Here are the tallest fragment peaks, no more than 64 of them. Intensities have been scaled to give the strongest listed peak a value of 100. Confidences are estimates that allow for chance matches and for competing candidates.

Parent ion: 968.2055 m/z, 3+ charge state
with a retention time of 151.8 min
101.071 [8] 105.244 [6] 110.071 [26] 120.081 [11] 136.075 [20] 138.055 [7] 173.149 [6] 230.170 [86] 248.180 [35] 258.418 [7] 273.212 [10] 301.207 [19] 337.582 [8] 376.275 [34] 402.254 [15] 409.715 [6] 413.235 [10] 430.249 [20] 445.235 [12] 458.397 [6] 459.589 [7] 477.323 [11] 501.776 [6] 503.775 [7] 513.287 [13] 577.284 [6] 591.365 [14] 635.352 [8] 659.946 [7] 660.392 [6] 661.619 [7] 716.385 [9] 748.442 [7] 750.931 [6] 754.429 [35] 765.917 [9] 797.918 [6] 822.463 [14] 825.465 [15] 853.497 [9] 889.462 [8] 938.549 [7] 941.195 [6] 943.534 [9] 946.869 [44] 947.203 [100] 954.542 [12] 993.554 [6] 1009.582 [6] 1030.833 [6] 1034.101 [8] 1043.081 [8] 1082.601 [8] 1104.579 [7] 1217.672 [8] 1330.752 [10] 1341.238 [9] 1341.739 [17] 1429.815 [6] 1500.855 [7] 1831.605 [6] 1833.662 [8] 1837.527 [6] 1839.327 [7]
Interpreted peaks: no assignments
ID: unknown

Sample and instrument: Taxonomy: Mus musculus. The sample: material: primary lung fibroblasts; tmt channels: control, hypoosmotic, hyperosmotic, low temperature, high temperature (duplicates) mixed in one run. The proteins underwent trypsin digestion. Setup: Q Exactive, HCD.